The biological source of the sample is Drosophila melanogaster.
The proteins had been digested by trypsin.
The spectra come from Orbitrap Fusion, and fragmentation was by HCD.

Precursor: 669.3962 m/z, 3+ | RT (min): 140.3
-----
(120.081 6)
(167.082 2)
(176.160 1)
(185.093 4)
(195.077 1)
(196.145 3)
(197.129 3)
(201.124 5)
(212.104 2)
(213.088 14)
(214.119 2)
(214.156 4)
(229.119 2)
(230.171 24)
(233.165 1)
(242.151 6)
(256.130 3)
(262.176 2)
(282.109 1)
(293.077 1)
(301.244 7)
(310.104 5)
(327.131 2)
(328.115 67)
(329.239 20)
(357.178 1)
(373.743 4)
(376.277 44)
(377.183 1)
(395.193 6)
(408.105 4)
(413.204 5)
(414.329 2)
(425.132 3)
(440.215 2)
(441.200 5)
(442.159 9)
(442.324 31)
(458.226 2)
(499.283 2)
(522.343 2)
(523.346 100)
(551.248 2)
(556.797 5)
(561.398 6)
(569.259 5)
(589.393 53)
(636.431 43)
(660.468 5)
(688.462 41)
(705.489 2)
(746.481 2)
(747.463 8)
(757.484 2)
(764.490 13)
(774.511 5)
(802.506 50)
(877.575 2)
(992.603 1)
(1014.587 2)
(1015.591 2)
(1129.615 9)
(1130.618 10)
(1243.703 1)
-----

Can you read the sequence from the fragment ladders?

Since the precursor at m/z 669.3962 has charge 3+, its neutral mass is 2005.167 Da.

y series, reading in from the C-terminus, initial value water plus a proton (19.018):
y1 376.277: +357.259 = K(+229.16)
y2 523.346: +147.069 = F
y3 636.431: +113.085 = L/I
y4 764.490: +128.059 = Q
y5 877.575: +113.085 = L/I
y6 992.603: +115.028 = D
Whole peptide (MH+) minus the last y ion: 1013.57 = an unresolved gap

Start at 1.007 (a proton) and follow the b series from the N-terminus:
b1 329.239: +328.232 = V with the terminal +229.16
b2 442.324: +113.085 = L/I
b3 589.393: +147.069 = F
b4 688.462: +99.069 = V
b5 802.506: +114.044 = N
b7 1014.587: +212.081 = a gap (could be D + P, in either order)
b8 1129.615: +115.028 = D

Sequence with mass gaps: [TMT6plex]-VLFVN[212.081]DLQLFK[TMT6plex]. Read L as L or I.

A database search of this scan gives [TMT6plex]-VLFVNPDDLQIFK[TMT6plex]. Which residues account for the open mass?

PD weighs 212.080, for the gap of 212.081.
The peptide's calculated mass is 2005.165 Da.

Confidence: secure, 99%
Matched peaks: [(376.277, "y1+"), (523.346, "y2+"), (262.176, "y2++"), (636.431, "y3+"), (764.490, "y4+"), (877.575, "y5+"), (992.603, "y6+"), (329.239, "b1+"), (442.324, "b2+"), (589.393, "b3+"), (688.462, "b4+"), (802.506, "b5+"), (1014.587, "b7+"), (1129.615, "b8+"), (746.481, "y4-H2O+"), (747.463, "y4-NH3+"), (301.244, "a1+"), (414.329, "a2+"), (561.398, "a3+"), (660.468, "a4+"), (774.511, "a5+"), (185.093, "int PD-CO"), (201.124, "int DL-CO"), (212.104, "int NP"), (213.088, "int PD"), (214.119, "int VN"), (214.156, "int LQ-CO"), (229.119, "int DL"), (242.151, "int LQ"), (327.131, "int NPD"), (328.115, "int PDD"), (357.178, "int DLQ"), (441.200, "int PDDL"), (442.159, "int NPDD"), (569.259, "int PDDLQ"), (120.081, "immonium F"), (230.171, "tag ion"), (1015.591, "b7+ isotope"), (1130.618, "b8+ isotope")]